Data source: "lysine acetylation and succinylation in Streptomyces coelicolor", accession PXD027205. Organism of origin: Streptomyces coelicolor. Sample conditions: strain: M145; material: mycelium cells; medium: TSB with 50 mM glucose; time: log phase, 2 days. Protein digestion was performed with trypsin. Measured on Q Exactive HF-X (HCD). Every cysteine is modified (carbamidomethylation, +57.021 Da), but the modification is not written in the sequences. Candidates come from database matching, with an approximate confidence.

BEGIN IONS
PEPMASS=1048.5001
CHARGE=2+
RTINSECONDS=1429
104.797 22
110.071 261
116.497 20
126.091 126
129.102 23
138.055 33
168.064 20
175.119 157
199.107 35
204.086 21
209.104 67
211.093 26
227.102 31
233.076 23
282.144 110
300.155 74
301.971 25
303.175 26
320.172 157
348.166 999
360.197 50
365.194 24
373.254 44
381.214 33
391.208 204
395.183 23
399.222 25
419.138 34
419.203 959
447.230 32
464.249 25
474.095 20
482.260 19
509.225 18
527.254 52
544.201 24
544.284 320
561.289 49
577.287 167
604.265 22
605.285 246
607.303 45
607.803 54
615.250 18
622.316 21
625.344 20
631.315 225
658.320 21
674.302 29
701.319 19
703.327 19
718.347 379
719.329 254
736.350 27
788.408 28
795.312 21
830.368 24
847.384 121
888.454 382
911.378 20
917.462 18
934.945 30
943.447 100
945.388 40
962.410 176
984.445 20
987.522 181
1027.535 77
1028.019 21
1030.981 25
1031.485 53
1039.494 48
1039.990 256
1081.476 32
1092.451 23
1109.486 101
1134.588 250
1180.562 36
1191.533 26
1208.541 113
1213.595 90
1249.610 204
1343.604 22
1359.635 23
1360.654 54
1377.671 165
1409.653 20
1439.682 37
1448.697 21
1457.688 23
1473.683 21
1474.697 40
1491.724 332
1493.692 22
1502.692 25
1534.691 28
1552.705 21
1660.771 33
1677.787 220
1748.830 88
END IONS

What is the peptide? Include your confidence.
[Gln->pyro-Glu]-QVHAWNQDFVK[Acetyl]SSPSGQR [0.99]

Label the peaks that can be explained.
ion	m/z
imm. H	110.071
imm. K(ac)-17	126.091
y1	175.119
internal HA	209.104
y2	303.175
a3	320.172
b3	348.166
y3	360.197
a4	391.208
internal HAW	395.183
b4	419.203
y4	447.230
internal HAWN	509.225
y5-17	527.254
y5	544.284
a5	577.287
b5	605.285
y6	631.315
b6-18	701.319
y7	718.347
b6	719.329
b7	847.384
y8	888.454
y16-17^2	934.945
y16^2	943.447
b8-17	945.388
b8	962.410
y9	987.522
parent-18^2	1039.494
parent-17^2	1039.990
a9	1081.476
b9-17	1092.451
b9	1109.486
y10	1134.588
b10-17	1191.533
b10	1208.541
y11	1249.610
b11-18	1360.654
y12	1377.671
y13-17	1474.697
y13	1491.724
b13-18	1534.691
b13	1552.705
y14-17	1660.771
y14	1677.787
y15	1748.830